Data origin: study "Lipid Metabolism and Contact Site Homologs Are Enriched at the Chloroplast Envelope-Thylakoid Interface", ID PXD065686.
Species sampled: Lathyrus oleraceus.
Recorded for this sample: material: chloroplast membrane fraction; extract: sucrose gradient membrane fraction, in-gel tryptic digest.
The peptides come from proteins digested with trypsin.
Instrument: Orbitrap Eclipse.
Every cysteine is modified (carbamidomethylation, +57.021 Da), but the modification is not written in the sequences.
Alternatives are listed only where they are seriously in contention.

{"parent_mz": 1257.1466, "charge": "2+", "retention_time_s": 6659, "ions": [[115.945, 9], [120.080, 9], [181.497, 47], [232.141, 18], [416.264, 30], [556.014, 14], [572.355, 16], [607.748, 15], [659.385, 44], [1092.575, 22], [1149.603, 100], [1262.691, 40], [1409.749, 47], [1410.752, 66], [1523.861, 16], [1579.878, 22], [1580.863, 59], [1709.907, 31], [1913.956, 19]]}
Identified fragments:
1149.603	y12
1410.752	y14 isotope
1409.749	y14
659.385	y7
1262.691	y13
416.264	y4
1092.575	y11
1579.878	y16
232.141	y2
572.355	y6
120.080	F immonium
Top hit: ASLNNTGFEGLFLGGNYVSGVALGR [very likely]
Modifications: none
Elemental formula: C112H173N31O35
Precursor mass error: +3.0 ppm
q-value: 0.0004
From protein: Protoporphyrinogen oxidase (KIW84_064321, A0A9D5A5Z7)
Species: Pisum sativum